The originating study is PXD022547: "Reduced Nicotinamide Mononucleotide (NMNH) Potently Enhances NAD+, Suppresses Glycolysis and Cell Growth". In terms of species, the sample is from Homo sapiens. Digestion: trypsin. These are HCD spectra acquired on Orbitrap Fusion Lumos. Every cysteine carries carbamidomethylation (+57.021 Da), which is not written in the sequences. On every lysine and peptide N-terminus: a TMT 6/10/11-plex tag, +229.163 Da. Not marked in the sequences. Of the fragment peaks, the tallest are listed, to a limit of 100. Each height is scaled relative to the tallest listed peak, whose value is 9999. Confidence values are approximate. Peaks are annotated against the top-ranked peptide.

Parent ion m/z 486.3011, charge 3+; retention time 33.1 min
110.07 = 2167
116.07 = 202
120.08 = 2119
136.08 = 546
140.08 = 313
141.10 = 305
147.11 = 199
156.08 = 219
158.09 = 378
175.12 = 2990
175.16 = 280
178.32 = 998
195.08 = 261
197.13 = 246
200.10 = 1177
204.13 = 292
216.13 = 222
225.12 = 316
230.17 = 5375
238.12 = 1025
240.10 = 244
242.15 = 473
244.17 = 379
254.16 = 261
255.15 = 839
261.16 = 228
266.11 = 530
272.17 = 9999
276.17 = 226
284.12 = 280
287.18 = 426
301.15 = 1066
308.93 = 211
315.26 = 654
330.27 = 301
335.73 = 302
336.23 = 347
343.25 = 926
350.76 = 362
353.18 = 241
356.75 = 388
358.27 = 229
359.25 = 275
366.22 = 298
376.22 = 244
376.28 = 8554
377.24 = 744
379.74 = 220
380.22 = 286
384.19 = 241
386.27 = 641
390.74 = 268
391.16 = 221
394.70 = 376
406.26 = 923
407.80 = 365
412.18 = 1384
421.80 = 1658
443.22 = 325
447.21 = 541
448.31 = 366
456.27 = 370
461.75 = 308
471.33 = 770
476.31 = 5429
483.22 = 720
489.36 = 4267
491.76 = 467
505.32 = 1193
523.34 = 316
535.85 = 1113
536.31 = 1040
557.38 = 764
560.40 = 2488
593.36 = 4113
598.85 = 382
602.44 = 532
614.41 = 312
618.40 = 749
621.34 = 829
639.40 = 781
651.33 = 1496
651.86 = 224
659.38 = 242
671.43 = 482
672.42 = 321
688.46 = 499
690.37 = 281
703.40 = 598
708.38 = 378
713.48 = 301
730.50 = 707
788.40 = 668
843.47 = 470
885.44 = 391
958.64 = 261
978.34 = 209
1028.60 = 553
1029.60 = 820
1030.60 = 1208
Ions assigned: y1 (175.12); y2 (272.17); b1 (343.25); b2(2+) (350.76); b4(2+) (421.80); b5(2+) (471.33); b6(2+) (535.85); b7(2+) (593.36); y1-NH3 (158.09); y2-H2O (254.16); y2-NH3 (255.15); a1 (315.26); internal AAV (242.15); cleaved tag (230.17)
ID: IKAAVEDPR
Confidence: 0.99
Other contenders: none
Formula: C59[13C]8H115N15[15N]2O18 | Monoisotopic mass: 1455.8815 Da | Error: -0.0 ppm | Species: Homo sapiens | Neutral mass: 1455.881 Da